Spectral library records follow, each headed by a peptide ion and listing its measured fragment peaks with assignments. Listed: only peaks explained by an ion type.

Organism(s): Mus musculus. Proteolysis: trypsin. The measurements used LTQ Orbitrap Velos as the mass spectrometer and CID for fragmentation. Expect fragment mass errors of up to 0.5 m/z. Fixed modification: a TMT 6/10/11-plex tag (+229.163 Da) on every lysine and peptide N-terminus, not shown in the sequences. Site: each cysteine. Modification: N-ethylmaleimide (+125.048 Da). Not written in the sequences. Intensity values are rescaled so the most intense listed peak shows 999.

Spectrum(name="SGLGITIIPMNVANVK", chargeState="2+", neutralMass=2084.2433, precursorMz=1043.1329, mz_array=[376.30,487.31,657.41,758.53,853.59,871.52,873.61,984.56,985.64,1101.53,1102.55,1214.68,1215.56,1327.72,1428.82,1709.94], intensity_array=[162,134,159,242,174,446,110,998,239,999,351,349,167,286,245,124], assignment=["y1","b3","b5","b6","b7-H2O","b7","y6","b8","b8 iso1","y8","y8 iso1","y9","y9 iso1","y10","y11","b15"])
How sure: 0.99